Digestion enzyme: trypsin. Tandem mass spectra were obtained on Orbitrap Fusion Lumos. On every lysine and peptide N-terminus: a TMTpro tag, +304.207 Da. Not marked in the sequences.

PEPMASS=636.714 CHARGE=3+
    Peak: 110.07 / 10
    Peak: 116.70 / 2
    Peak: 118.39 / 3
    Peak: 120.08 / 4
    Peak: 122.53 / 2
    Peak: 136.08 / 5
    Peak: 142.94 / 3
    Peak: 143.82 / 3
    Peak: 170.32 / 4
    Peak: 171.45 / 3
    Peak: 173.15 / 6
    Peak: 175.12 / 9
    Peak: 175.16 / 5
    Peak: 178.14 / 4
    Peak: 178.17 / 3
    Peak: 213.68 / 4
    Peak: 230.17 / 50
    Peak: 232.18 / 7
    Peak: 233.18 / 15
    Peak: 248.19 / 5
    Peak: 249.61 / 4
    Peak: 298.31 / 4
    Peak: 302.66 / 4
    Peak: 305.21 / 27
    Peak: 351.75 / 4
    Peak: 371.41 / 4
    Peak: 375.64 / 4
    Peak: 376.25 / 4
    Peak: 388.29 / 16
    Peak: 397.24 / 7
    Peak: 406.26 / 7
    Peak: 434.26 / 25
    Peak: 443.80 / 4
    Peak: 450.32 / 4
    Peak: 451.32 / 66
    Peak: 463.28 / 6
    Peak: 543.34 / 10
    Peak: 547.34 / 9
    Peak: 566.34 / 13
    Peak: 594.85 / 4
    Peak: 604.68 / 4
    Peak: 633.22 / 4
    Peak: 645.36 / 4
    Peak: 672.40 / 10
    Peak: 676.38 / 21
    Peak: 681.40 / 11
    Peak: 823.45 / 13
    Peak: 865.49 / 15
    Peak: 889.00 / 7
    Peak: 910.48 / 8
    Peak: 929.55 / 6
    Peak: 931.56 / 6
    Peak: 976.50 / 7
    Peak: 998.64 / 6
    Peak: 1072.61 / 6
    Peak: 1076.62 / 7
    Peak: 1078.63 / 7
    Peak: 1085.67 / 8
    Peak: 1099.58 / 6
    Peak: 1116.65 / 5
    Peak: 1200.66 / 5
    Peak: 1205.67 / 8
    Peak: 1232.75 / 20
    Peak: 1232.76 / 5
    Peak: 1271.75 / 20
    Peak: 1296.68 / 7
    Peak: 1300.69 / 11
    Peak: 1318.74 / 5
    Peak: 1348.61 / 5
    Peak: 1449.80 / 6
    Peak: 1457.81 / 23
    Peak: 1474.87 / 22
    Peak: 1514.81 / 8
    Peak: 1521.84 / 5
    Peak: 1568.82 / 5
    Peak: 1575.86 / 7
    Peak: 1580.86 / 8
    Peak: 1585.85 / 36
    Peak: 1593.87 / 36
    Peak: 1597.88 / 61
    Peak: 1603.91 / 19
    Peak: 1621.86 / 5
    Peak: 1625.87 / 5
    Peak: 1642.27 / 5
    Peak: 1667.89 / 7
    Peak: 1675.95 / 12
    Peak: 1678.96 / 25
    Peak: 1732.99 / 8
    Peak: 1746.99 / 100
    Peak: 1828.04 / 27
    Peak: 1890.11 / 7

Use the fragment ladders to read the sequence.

The precursor sits at m/z 636.714 with charge 3+, so the neutral mass is 1907.120 Da.

y series, C-terminal residue first, counted from water plus a proton (19.018):
y1 451.32: +432.30 = K(+304.21)
y2 566.34: +115.02 = D
y3 998.64: +432.30 = K(+304.21)
y4 1085.67: +87.03 = S
y5 1232.75: +147.08 = F
y7 1474.87: +242.12 = tentatively E + L/I, or N + Q, order unknown
Whole peptide (MH+) minus the last y ion: 433.26 = E with the terminal +304.21

b series, read from the N-terminus, starting from a proton (1.007):
b1 434.26: +433.25 = E with the terminal +304.21
b2 547.34: +113.08 = L/I
b3 676.38: +129.04 = E
b4 823.45: +147.07 = F
b5 910.48: +87.03 = S
b7 1457.81: +547.33 = tentatively D + K(+304.21), order unknown
Gap between the last b ion and the whole peptide (MH+, less water): 432.31 = K(+304.21)

Match = ELEFSKDK, mass (calc.) = 1907.119 Da. The masses do not tell L from I, so that choice is not read from the ladders.

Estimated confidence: very strong, 99%
Identified fragments: {"y1 +K": 451.32, "y2 +D": 566.34, "y3 +K": 998.64, "y4 +S": 1085.67, "y4 2+": 543.34, "y5 +F": 1232.75, "y6 2+ +E": 681.40, "y7 +L": 1474.87, "b1 +E": 434.26, "b2 +L": 547.34, "b3 +E": 676.38, "b4 +F": 823.45, "b5 +S": 910.48, "b7 +KD": 1457.81, "y6-H2O 2+": 672.40, "a1": 406.26, "Imm-F": 120.08, "cleaved tag": 305.21}